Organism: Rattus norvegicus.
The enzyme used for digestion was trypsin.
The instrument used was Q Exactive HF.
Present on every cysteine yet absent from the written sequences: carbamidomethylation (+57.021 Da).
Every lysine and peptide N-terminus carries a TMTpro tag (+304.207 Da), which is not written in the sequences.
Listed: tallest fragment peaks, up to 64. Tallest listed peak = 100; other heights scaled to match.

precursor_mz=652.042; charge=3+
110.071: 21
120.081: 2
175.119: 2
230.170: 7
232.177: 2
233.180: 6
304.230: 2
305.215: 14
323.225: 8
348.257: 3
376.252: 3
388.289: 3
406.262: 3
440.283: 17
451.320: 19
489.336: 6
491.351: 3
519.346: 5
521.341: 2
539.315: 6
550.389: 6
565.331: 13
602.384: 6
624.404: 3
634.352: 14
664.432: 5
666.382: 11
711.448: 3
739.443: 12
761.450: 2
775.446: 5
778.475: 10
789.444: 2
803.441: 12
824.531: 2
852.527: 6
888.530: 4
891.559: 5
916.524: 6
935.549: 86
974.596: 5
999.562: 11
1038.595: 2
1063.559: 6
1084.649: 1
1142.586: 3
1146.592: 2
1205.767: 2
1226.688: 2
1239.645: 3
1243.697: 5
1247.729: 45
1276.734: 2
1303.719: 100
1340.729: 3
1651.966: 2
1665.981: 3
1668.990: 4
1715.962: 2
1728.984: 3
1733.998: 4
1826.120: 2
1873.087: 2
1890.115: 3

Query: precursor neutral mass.
Applying (m/z − 1.00728) × 3 yields 1953.104 Da.

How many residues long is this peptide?
11 residues.

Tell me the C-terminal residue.
Lysine (K).

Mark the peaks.
110.071	imm(H)
305.215	intact tag
406.262	b1
451.320	y1
491.351	a2
519.346	b2
550.389	y2
602.384	b3-CH4SO
664.432	y3
666.382	b3
739.443	b4-CH4SO
761.450	y4-NH3
775.446	a4
778.475	y4
803.441	b4
852.527	b5-CH4SO
888.530	a5
891.559	y5
916.524	b5
974.596	y6-CH4SO
999.562	b6-CH4SO
1038.595	y6
1063.559	b6
1226.688	b8-CH4SO
1340.729	b9-CH4SO

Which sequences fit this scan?
- TIM(ox)HLM(ox)INNVK [firm]

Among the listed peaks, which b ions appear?
b1, b2, b3, b4, b5 and b6.

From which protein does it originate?
Dynamin-3 (Dnm3, Q08877), residues 684 to 694.

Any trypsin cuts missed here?
No missed sites.

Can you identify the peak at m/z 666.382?
The peak at m/z 666.382 comes from b3, that is, the first 3 residues (TIM), charge 1+.